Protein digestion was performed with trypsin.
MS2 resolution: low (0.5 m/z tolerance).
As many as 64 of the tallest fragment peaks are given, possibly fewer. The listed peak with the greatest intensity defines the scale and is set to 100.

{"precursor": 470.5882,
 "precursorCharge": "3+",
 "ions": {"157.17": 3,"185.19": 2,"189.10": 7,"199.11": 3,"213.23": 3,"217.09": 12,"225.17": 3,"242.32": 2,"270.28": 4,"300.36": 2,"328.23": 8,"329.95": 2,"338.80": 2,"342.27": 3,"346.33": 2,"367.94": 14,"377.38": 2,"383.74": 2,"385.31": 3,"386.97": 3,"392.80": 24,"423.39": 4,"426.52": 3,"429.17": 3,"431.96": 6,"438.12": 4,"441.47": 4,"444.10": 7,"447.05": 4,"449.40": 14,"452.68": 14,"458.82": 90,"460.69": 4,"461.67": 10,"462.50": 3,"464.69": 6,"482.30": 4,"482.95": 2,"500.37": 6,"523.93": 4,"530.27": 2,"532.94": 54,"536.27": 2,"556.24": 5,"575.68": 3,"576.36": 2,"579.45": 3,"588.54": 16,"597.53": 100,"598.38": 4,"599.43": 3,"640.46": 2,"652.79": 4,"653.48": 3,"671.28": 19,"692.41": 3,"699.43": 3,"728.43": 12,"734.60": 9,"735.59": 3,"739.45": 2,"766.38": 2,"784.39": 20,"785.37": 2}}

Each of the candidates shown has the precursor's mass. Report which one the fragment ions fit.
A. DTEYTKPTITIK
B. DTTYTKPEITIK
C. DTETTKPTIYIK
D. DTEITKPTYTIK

C
Matching the b and y ions to the spectrum gives 5 for A, 3 for B, 15 for C and 10 for D.

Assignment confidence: almost certain, 99%
What each peak is: {"217.09": "b2", "328.23": "b3-H2O", "346.33": "b3", "367.94": "y6^2", "392.80": "y10-H2O^3", "423.39": "y3", "431.96": "y7^2", "532.94": "y9^2", "588.54": "y10-H2O^2", "597.53": "y10^2", "734.60": "y6", "735.59": "y6+i"}